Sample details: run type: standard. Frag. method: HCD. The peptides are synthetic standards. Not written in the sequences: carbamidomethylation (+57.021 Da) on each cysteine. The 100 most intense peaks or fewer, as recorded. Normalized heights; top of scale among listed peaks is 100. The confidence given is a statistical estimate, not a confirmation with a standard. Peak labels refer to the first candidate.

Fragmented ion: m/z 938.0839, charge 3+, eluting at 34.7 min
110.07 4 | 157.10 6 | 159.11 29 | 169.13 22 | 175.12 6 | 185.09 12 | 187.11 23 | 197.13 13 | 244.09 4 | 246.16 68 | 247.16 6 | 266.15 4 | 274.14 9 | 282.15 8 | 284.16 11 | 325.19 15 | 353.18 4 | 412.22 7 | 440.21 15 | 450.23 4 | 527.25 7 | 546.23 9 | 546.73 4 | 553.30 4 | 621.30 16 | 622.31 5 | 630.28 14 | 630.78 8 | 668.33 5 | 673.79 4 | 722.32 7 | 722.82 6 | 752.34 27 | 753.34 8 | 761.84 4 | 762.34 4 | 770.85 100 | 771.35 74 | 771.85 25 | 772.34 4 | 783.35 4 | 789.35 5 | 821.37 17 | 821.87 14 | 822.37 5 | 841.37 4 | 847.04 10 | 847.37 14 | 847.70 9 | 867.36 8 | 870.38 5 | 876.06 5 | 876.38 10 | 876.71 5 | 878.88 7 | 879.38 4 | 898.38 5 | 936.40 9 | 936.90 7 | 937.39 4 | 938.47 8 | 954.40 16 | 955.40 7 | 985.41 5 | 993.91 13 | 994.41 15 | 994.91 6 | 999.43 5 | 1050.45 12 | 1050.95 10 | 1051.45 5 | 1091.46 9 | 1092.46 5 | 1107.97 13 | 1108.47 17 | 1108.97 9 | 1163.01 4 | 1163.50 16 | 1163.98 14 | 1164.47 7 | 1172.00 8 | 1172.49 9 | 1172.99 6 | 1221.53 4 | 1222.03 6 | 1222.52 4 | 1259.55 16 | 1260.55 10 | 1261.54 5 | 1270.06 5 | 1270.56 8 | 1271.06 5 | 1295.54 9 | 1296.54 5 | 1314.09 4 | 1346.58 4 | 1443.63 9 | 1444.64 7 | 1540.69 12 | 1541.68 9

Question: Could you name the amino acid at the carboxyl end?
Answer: Arginine, symbol R.

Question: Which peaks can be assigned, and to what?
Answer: y1 at 175.12, y2 at 246.16, y5 at 621.30, y6 at 752.34, y7 at 867.36, y8 at 954.40, y9 at 1091.46, y9^2 at 546.23, y11 at 1259.55, y11^2 at 630.28, y12 at 1346.58, y12^2 at 673.79, y13 at 1443.63, y13^2 at 722.32, y14 at 1540.69, y14^2 at 770.85, y15^2 at 821.37, y16^2 at 878.88, y17^2 at 936.40, y18^2 at 993.91, y19^2 at 1050.45, y20^2 at 1107.97, y21^2 at 1172.00, y22^2 at 1221.53, y23^2 at 1270.06, y23^3 at 847.04, b2 at 187.11, b3 at 274.14, y14-H2O^2 at 761.84, y16-NH3^2 at 870.38, b4-H2O at 353.18, a2 at 159.11, internal-SP-CO at 157.10, internal-PV-CO at 169.13, internal-SP at 185.09, internal-PV at 197.13, internal-QD at 244.09, internal-VSP-H2O at 266.15, internal-PPS at 282.15, internal-VSP at 284.16, internal-PVQ at 325.19, internal-SPVQ at 412.22, internal-PVQD at 440.21, internal-PPSPA at 450.23, internal-PVQDL at 553.30, internal-PVQDLD at 668.33, immonium H at 110.07, y2 iso1 at 247.16, y9^2 iso1 at 546.73, y5 iso1 at 622.31, y11^2 iso1 at 630.78, y13^2 iso1 at 722.82, y6 iso1 at 753.34, y14-H2O^2 iso1 at 762.34, y14^2 iso1 at 771.35, y14^2 iso2 at 771.85, y14^2 iso3 at 772.34, y15^2 iso1 at 821.87, y15^2 iso2 at 822.37, y23^3 iso1 at 847.37, y23^3 iso2 at 847.70, y16^2 iso1 at 879.38, y17^2 iso1 at 936.90, y17^2 iso2 at 937.39, y8 iso1 at 955.40, y18^2 iso1 at 994.41, y18^2 iso2 at 994.91, y19^2 iso1 at 1050.95, y19^2 iso2 at 1051.45, y9 iso1 at 1092.46, y20^2 iso1 at 1108.47, y20^2 iso2 at 1108.97, y21^2 iso1 at 1172.49, y21^2 iso2 at 1172.99, y22^2 iso1 at 1222.03, y22^2 iso2 at 1222.52, y11 iso1 at 1260.55, y11 iso2 at 1261.54, y23^2 iso1 at 1270.56, y23^2 iso2 at 1271.06, y13 iso1 at 1444.64, y14 iso1 at 1541.68

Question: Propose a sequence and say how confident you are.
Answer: SVSPVQDLDDDTPPSPAHSDMPYDAR (firm, 99%)